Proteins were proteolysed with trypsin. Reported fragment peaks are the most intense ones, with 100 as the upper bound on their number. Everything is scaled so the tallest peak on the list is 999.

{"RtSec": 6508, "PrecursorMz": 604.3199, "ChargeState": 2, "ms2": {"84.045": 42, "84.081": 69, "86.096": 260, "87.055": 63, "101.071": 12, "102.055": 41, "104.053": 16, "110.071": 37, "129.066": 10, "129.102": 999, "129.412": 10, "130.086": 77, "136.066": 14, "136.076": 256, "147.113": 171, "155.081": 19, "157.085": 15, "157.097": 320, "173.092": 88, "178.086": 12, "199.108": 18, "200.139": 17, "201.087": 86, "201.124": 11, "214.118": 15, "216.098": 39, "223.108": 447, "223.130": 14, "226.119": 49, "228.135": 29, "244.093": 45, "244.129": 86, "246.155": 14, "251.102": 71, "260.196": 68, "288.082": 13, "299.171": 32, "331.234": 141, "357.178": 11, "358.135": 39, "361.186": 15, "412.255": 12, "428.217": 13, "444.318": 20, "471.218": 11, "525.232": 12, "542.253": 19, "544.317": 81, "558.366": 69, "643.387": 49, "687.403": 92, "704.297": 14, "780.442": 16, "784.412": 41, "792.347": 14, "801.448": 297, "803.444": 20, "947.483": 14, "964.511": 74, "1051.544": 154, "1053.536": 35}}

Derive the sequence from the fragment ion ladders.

The precursor, m/z 604.3199 with charge state 2+, has neutral mass 1206.625 Da.

Stepping through the y ions from the C-terminus, beginning from water plus a proton (19.018):
y1 147.113: +128.095 = K
y2 260.196: +113.083 = L/I
y3 331.234: +71.038 = A
y4 444.318: +113.084 = L/I
y5 558.366: +114.048 = N
y6 687.403: +129.037 = E
y7 801.448: +114.045 = N
y8 964.511: +163.063 = Y
y9 1051.544: +87.033 = S
Mass difference, last y ion to MH+: 156.09 = a gap that may be R, or G + V (this step gives no order)

In the b series, reading runs from the N-terminus and begins at a proton (1.007):
b? 157.097: +156.090 = a gap that may be R, or G + V (this step gives no order)
b? 244.129: +87.032 = S

These singly charged ions give only part of the sequence: <156.090>SYNENLALK. I and L are not distinguished.

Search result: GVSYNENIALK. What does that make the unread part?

156.090 Da is GV, whose residues add up to 156.090.
The peptide's calculated mass is 1206.624 Da.

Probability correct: 0.99
Assignments:
y1: 147.113
y2: 260.196
y3: 331.234
y4: 444.318
y5: 558.366
y6: 687.403
y7: 801.448
y8: 964.511
y9: 1051.544
b2: 157.097
b3: 244.129
y1-NH3: 130.086
y8-NH3: 947.483
b3-H2O: 226.119
a2: 129.102
internal NI-CO: 200.139
internal NE-CO: 216.098
internal SY-CO: 223.108
internal NI: 228.135
internal NE: 244.093
internal SY: 251.102
internal NIA: 299.171
internal ENI: 357.178
internal NEN: 358.135
internal NIAL: 412.255
internal ENIA: 428.217
internal NENI: 471.218
imm E-H2O: 84.045
imm K-NH3: 84.081
imm L/I: 86.096
imm N: 87.055
imm E: 102.055
imm Y: 136.076